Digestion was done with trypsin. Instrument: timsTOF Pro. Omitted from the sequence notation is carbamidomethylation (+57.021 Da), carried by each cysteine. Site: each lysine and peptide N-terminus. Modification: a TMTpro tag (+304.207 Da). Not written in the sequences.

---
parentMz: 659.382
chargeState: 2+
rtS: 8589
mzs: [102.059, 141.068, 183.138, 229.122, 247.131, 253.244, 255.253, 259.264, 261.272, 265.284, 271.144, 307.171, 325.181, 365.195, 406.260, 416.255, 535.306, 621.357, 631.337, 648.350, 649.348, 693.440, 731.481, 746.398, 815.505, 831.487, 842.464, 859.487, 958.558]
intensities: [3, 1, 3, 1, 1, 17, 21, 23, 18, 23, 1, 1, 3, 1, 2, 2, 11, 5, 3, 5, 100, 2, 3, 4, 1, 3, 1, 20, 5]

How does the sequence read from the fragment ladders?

The precursor sits at m/z 659.382 with charge 2+, so the neutral mass is 1316.749 Da.

b series read N-terminus first; origin at a proton (1.007):
b1 406.260: +405.253 = T with the terminal +304.21
b2 535.306: +129.046 = E
b3 649.348: +114.042 = N
b4 746.398: +97.050 = P
b5 859.487: +113.089 = L/I
b6 958.558: +99.071 = V
Remaining mass between the last b ion and MH+ - H2O: 341.19 = residues left unassigned

What the steps support is TENPLV<341.19>; they leave the rest open. L stands for leucine or isoleucine, which have the same mass.

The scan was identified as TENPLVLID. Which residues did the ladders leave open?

341.19 Da is LID, whose residues add up to 341.195.
Total: 1316.751 Da calculated, 1316.749 Da from the precursor.

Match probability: 99%
Peak identities: {"649.35": "b3", "859.49": "b5", "535.31": "b2", "958.56": "b6", "621.36": "a3", "746.40": "b4", "831.49": "a5", "631.34": "b3-H2O", "406.26": "b1", "842.46": "b5-NH3", "229.12": "y2-H2O", "247.13": "y2"}